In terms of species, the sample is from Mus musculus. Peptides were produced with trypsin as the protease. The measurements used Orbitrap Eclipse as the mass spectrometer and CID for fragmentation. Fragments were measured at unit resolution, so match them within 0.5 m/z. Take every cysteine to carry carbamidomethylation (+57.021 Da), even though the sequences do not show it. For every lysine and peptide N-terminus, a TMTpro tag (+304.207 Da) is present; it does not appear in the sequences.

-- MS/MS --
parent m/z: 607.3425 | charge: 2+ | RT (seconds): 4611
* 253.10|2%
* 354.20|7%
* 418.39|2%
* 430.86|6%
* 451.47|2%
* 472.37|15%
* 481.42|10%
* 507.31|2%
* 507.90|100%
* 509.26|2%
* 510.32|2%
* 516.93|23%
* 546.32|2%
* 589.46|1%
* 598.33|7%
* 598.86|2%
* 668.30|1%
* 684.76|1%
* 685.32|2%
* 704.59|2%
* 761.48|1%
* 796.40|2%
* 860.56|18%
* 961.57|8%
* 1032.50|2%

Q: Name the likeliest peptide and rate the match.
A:
1. LQGTGVTAY (confidence 99%)

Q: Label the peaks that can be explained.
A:
- 253.10: y2
- 354.20: y3
- 796.40: y8
- 418.39: b1
- 704.59: b4
- 761.48: b5
- 860.56: b6
- 961.57: b7
- 1032.50: b8
- 598.33: precursor-H2O++

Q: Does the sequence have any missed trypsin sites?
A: No, none.

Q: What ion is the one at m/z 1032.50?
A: At m/z 1032.50 the ion is b8, which denotes the first 8 residues (LQGTGVTA), charge 1+.

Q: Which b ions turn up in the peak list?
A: b1, b4, b5, b6, b7 and b8.

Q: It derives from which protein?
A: Retinol dehydrogenase 12 (Rdh12, Q8BYK4), residues 218 to 226.